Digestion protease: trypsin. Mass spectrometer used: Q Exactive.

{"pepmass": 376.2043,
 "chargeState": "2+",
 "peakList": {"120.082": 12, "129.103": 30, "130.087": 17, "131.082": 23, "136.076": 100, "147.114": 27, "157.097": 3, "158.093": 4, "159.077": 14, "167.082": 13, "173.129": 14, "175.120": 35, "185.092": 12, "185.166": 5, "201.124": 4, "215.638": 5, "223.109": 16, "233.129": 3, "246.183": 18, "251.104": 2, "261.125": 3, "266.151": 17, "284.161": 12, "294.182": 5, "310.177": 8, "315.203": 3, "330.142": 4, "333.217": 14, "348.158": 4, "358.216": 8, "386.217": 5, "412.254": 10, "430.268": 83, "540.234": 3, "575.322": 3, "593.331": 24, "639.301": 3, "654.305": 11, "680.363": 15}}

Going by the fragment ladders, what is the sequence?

The precursor ion at m/z 376.2043 carries charge 2+, so its neutral mass is 750.394 Da.

With water plus a proton (19.018) as the starting point, the y ladder from the C-terminus reads:
y1 147.114: +128.096 = K
y2 246.183: +99.069 = V
y3 333.217: +87.034 = S
y4 430.268: +97.051 = P
y5 593.331: +163.063 = Y
y6 680.363: +87.032 = S
Remainder from the last y ion to MH+: 71.04 = A

Peptide: ASYPSVK | calculated mass: 750.391 Da.

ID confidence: secure
Marked peaks:
147.114  y1 +K
246.183  y2 +V
333.217  y3 +S
430.268  y4 +P
215.638  y4(2+)
593.331  y5 +Y
680.363  y6 +S
159.077  b2 +AS
129.103  y1-H2O
130.087  y1-NH3
315.203  y3-H2O
412.254  y4-H2O
575.322  y5-H2O
131.082  a2
157.097  internal PS-CO
167.082  internal PS-H2O
185.092  internal PS
223.109  internal SY-CO
233.129  internal YP-CO
251.104  internal SY
261.125  internal YP
266.151  internal PSV-H2O
284.161  internal PSV
348.158  internal SYP
136.076  Imm-Y